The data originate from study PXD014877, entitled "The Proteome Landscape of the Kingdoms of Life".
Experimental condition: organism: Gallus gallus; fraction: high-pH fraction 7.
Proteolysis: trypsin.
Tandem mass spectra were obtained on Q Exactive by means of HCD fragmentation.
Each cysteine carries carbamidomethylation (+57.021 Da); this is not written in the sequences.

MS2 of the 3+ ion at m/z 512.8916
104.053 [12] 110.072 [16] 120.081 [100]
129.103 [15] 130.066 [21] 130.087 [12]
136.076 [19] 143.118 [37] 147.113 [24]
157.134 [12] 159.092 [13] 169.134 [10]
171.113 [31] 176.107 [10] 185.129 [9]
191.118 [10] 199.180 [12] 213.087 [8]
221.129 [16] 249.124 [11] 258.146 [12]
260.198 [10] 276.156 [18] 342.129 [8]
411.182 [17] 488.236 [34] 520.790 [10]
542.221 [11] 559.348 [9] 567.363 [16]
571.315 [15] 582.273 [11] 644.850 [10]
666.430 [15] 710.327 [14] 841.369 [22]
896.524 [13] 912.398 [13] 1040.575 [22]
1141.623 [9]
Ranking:
1. CLHMWSSFPDEK	0.90
PTMs: only the fixed ones | Elemental formula: C68H97N17O20S2 | Theoretical neutral mass: 1535.6537 Da | Mass error: -0.5 ppm | Matched intensity: 44% | Bond coverage: 5 of 11 | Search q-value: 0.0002 | Measured neutral mass: 1535.653 Da | Peptide ends: one end was not made by the enzyme | Stretches of unproven order: C1-H3, W5-F8, P9-D10
Labelled peaks: 120.081 immonium F, 488.236 y4, 147.113 y1, 276.156 y2, 411.182 b3, 110.072 immonium H, 129.103 y1-18, 159.092 immonium W, 258.146 y2-18, 130.087 y1-17, 104.053 immonium M, 542.221 b4, 213.087 int. PD, 342.129 int. PDE